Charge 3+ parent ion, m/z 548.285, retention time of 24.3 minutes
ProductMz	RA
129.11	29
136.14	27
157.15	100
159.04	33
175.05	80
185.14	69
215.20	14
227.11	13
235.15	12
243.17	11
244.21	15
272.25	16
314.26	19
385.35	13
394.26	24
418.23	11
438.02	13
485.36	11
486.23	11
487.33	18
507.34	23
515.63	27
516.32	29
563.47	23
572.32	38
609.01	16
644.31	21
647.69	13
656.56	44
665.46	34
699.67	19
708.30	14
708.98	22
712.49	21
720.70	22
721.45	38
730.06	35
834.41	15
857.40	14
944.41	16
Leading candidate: ALEWLGADRNEGRR
Reliability: 99%
Could also be: none
PTMs: none
Bonds covered: 7 of 13
Protein: Serine/threonine-protein kinase mTOR (MTOR, P42345)
Taxon: Homo sapiens
Measured neutral mass: 1641.833 Da
Stretches of unproven order: A1-L2, A7-D8, R9-R13
Assigned peaks: 175.05 y1, 394.26 y6²⁺, 487.33 y8²⁺, 515.63 y9²⁺, 572.32 y10²⁺, 665.46 y11²⁺, 730.06 y12²⁺, 185.14 b2, 314.26 b3, 157.15 a2 or y1-H2O, 656.56 b12²⁺ or y11-H2O²⁺, 159.04 imm(W)

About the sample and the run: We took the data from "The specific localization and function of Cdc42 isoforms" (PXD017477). Origin (species): Homo sapiens. Experimental condition: strain: HEK; material: cell lysate; extract: GFP-Trap immunoprecipitation, on-bead trypsin/LysC digest; time: 2 days after transfection. Proteolytic enzyme: trypsin. MS/MS on Orbitrap Fusion, fragmentation by HCD. Fragment m/z values are accurate only to about 0.5.